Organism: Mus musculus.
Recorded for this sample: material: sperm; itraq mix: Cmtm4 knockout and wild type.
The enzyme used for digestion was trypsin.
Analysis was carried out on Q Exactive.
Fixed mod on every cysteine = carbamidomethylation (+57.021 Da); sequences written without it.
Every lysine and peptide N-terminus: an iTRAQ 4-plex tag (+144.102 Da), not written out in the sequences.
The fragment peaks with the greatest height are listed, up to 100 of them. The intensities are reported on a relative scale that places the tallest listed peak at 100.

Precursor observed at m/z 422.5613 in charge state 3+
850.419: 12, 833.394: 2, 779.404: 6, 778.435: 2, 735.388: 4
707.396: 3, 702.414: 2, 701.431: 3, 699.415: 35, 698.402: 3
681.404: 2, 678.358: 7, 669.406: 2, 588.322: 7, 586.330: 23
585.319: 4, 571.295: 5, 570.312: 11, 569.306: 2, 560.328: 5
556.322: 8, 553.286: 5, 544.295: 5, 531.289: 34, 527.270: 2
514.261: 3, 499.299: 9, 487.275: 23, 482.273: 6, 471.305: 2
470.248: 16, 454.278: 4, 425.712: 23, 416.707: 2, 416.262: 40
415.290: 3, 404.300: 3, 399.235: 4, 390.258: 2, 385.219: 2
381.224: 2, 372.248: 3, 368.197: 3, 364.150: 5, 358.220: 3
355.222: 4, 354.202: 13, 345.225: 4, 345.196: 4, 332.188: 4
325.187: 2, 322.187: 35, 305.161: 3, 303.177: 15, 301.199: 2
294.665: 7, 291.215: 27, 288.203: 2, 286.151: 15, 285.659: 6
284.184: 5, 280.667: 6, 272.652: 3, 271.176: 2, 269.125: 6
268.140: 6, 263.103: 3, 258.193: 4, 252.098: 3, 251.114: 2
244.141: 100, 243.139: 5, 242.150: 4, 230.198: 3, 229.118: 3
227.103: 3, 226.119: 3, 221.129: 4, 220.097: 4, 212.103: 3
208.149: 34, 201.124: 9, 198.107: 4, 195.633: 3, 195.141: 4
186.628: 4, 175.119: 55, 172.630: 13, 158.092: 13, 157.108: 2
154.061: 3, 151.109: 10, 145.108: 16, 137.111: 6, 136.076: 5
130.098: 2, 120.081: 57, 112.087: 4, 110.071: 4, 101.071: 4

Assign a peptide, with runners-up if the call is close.
#1 RADTFDLQR, probability 99%

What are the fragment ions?
| m/z | ion |
|---|---|
| 175.119 | y1 |
| 303.177 | y2 |
| 416.262 | y3 |
| 531.289 | y4 |
| 678.358 | y5 |
| 779.404 | y6 |
| 151.109 | b1++ |
| 372.248 | b2 |
| 186.628 | b2++ |
| 487.275 | b3 |
| 244.141 | b3++ |
| 588.322 | b4 |
| 294.665 | b4++ |
| 735.388 | b5 |
| 368.197 | b5++ |
| 850.419 | b6 |
| 425.712 | b6++ |
| 157.108 | y1-H2O |
| 158.092 | y1-NH3 |
| 286.151 | y2-NH3 |
| 399.235 | y3-NH3 |
| 514.261 | y4-NH3 |
| 355.222 | b2-NH3 |
| 470.248 | b3-NH3 |
| 570.312 | b4-H2O |
| 571.295 | b4-NH3 |
| 285.659 | b4-H2O++ |
| 833.394 | b6-NH3 |
| 416.707 | b6-H2O++ |
| 560.328 | a4 |
| 707.396 | a5 |
| 201.124 | int. DL-CO |
| 229.118 | int. DL |
| 242.150 | int. LQ |
| 263.103 | int. FD |
| 364.150 | int. DTF |
| 101.071 | imm(Q) |
| 112.087 | imm(R-NH3) |
| 120.081 | imm(F) |
| 145.108 | cleaved tag |

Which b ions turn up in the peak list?
b1, b2, b3, b4, b5 and b6.

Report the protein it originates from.
Dolichyl-diphosphooligosaccharide--protein glycosyltransferase subunit TUSC3 (Tusc3, Q8BTV1), residues 162 to 170.

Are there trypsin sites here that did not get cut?
The chain stayed uncut after R1, which makes 1.

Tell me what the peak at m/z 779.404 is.
The ion y6 accounts for m/z 779.404: the last 6 residues (TFDLQR), charge 1+.